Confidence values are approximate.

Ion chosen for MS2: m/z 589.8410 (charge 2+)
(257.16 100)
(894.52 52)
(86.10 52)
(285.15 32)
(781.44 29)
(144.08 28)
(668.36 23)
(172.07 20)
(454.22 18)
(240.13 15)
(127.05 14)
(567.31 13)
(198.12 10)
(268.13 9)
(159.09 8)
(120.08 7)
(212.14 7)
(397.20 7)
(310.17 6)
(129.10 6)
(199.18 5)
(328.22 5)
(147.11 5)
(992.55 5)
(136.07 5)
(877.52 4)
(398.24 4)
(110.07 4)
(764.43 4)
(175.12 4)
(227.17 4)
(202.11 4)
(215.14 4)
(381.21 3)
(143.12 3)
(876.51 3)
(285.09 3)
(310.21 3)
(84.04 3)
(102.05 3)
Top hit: (cam)-NILLTIGSYK - likely, 80%; anything else - long shot, 20%
Assignments: {"86.10": "immonium L/I", "129.10": "y(1)-H2O", "136.07": "immonium Y", "144.08": "a(1)", "147.11": "y(1)", "172.07": "b(1)", "199.18": "internal-IL-CO", "215.14": "internal-LT", "227.17": "internal-IL", "257.16": "a(2)", "268.13": "b(2)-NH3", "285.15": "b(2)", "310.17": "y(2)", "310.21": "internal-LLT-H2O", "328.22": "internal-LLT", "381.21": "b(3)-NH3", "397.20": "y(3)", "398.24": "b(3)", "454.22": "y(4)", "567.31": "y(5)", "668.36": "y(6)", "781.44": "y(7)", "876.51": "y(8)-H2O", "894.52": "y(8)"}

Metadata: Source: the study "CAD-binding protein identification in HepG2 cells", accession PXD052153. In terms of species, the sample is from Homo sapiens. Sample conditions: strain: HepG2; material: cell lysate; genotype: stable expression of FLAG-tagged CAD; treatment: pull-down with bait FLAG-CAD; extract: anti-FLAG M2 affinity purification, on-bead tryptic digest. Proteins were cut into peptides with trypsin. Setup: Q Exactive, HCD.